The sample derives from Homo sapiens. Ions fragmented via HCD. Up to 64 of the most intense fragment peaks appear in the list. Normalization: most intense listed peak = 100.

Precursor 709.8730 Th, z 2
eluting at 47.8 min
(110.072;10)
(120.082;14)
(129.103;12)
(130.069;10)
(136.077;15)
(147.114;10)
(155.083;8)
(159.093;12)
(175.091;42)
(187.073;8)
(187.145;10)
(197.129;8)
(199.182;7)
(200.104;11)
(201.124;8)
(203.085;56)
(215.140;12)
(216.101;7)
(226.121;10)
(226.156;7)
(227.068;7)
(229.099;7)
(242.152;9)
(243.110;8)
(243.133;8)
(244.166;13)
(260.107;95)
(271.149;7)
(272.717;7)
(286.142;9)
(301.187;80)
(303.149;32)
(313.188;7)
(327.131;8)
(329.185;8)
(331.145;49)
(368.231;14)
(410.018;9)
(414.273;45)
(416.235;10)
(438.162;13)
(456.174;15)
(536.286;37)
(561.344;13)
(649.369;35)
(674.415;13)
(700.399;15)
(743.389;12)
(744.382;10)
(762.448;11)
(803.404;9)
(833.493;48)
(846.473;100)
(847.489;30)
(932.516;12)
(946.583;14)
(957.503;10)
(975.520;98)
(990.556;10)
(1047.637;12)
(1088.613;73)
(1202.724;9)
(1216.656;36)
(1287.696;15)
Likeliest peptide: MAGALEGDIFIGPK
Estimated confidence: 0.50
Next best: MAGALEGDLFIGPK - 0.50
Mass alone cannot separate the I and L versions.
Annotated peaks for the leading candidate: [(120.082, "immonium F"), (129.103, "y1-H2O"), (147.114, "y1"), (155.083, "int(GP)"), (175.091, "a2"), (187.073, "int(EG)"), (200.104, "int(AGA)"), (203.085, "b2"), (215.140, "int(LE-CO)"), (226.156, "y2-H2O"), (242.152, "int(GAL)"), (243.133, "int(LE)"), (244.166, "y2"), (260.107, "b3"), (286.142, "int(GDI)"), (301.187, "y3"), (303.149, "a4"), (313.188, "int(AGAL)"), (331.145, "b4"), (414.273, "y4"), (536.286, "y10-NH3(2+)"), (561.344, "y5"), (674.415, "y6"), (846.473, "y8"), (957.503, "y9-H2O"), (975.520, "y9"), (1088.613, "y10"), (1216.656, "y12"), (1287.696, "y13")]